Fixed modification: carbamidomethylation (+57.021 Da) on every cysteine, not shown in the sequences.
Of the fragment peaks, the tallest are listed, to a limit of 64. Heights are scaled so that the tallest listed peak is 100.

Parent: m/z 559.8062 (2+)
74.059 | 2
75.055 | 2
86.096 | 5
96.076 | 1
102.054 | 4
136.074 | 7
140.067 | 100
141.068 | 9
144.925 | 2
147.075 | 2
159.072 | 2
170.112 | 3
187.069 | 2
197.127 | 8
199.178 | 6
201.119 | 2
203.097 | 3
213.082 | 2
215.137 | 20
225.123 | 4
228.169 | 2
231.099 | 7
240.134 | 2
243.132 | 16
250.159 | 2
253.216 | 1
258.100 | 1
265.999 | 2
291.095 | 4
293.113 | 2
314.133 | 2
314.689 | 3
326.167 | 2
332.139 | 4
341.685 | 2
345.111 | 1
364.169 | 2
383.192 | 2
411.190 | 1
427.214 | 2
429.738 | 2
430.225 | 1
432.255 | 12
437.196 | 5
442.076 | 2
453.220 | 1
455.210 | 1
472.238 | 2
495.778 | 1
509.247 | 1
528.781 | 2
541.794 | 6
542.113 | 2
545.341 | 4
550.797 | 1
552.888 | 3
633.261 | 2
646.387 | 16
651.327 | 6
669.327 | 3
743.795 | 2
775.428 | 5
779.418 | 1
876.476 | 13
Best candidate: EITETLGTVR - 0.99
Modifications: none; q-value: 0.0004
Peak annotations: 215.137 a2; 646.387 y6; 243.132 b2; 876.476 y8; 432.255 y4; 775.428 y7; 86.096 L/I immonium; 545.341 y5; 102.054 a1; 225.123 b2-H2O; 314.689 y6-H2O++; 74.059 T immonium; 326.167 b3-H2O; 429.738 y8-H2O++; 455.210 b4-H2O; 550.797 parent-H2O++; 430.225 y8-NH3++

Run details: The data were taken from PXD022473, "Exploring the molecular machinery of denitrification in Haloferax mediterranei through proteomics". Taxonomy: Haloferax mediterranei ATCC 33500. The sample: strain: R-4 (ATCC 33500); material: membrane fraction (detergent micelles); genotype: wild type; treatment: anaerobic with 50 mM nitrate (denitrifying); time: 6 days anaerobic incubation; medium: 20% salt water with 0.5% yeast extract; extract: Triton X-100 solubilised membrane proteins; method: reversed-phase peptide LC, positive ESI QTOF, Auto MS/MS. The proteins had been digested by trypsin. Fragmentation: CID.